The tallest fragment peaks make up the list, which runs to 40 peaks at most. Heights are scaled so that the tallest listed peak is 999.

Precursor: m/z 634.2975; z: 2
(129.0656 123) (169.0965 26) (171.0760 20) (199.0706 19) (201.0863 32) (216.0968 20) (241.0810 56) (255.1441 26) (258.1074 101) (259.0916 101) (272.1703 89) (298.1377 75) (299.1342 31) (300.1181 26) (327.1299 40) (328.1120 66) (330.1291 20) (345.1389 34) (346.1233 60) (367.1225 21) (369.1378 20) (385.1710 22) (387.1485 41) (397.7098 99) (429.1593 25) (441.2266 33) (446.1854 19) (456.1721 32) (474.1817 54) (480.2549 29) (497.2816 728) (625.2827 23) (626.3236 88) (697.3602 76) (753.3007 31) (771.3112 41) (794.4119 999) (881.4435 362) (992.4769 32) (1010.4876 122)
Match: GAEESPAEPGAPR
Conf.: 0.99
Mods: none
Theoretical neutral mass: 1266.5840 Da
Mass error: -2.8 ppm
Intensity explained: 93%
Bonds covered: 8 of 12
Protein: Intron Large complex component GCFC2 (GCFC2, P16383)
Location: 21-33
Protein's organism: Homo sapiens
Precursor neutral mass: 1266.580 Da
Order not shown by the fragments: G1-A2, P9-A11, P12-R13
Peak labels:
- 272.1703: y2
- 497.2816: y5
- 626.3236: y6
- 697.3602: y7
- 794.4119: y8
- 397.7098: y8(2+)
- 881.4435: y9
- 441.2266: y9(2+)
- 1010.4876: y10
- 129.0656: b2
- 258.1074: b3
- 387.1485: b4
- 474.1817: b5
- 771.3112: b8
- 255.1441: y2-NH3
- 480.2549: y5-NH3
- 992.4769: y10-H2O
- 369.1378: b4-H2O
- 456.1721: b5-H2O
- 753.3007: b8-H2O
- 446.1854: a5
- 169.0965: int(PA)
- 201.0863: int(AE)
- 241.0810: int(EE-H2O)
- 259.0916: int(EE)
- 298.1377: int(PAE)
- 328.1120: int(EES-H2O)
- 330.1291: int(AEE)
- 346.1233: int(EES)
- 385.1710: int(ESPA)

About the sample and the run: Species: Homo sapiens. These are HCD spectra.